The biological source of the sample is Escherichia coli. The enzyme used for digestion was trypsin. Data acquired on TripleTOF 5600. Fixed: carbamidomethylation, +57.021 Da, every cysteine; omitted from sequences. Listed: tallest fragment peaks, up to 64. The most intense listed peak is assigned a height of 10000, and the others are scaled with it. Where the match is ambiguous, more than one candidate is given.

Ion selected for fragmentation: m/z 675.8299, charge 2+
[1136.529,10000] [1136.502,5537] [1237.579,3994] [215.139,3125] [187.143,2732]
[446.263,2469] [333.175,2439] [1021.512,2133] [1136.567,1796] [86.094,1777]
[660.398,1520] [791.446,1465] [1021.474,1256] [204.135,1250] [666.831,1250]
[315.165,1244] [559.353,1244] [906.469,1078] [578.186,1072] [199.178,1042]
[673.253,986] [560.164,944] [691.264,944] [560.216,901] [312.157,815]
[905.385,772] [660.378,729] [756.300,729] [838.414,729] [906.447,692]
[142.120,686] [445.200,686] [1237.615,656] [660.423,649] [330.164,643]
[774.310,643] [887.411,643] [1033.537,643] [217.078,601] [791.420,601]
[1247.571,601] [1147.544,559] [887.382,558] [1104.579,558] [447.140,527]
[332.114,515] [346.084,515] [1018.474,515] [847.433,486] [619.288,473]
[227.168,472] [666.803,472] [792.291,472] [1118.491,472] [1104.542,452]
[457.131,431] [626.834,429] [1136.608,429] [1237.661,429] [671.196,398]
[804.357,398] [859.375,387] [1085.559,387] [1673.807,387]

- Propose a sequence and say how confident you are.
  1) LTDDDMTIIEGK (very high, 99%)

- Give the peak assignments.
  204.135 [y2]; 333.175 [y3]; 446.263 [y4]; 559.353 [y5]; 660.398 [y6]; 791.420 [y7]; 906.469 [y8]; 1021.474 [y9]; 1136.502 [y10]; 1237.579 [y11]; 619.288 [y11^2+]; 215.139 [b2]; 330.164 [b3]; 445.200 [b4]; 560.216 [b5]; 691.264 [b6]; 905.385 [b8]; 1018.474 [b9]; 315.165 [y3-18]; 1118.491 [y10-18]; 312.157 [b3-18]; 673.253 [b6-18]; 774.310 [b7-18]; 887.382 [b8-18]; 187.143 [a2]; 666.831 [prec-18^2+]; 447.140 [int TDDD]; 86.094 [imm L/I]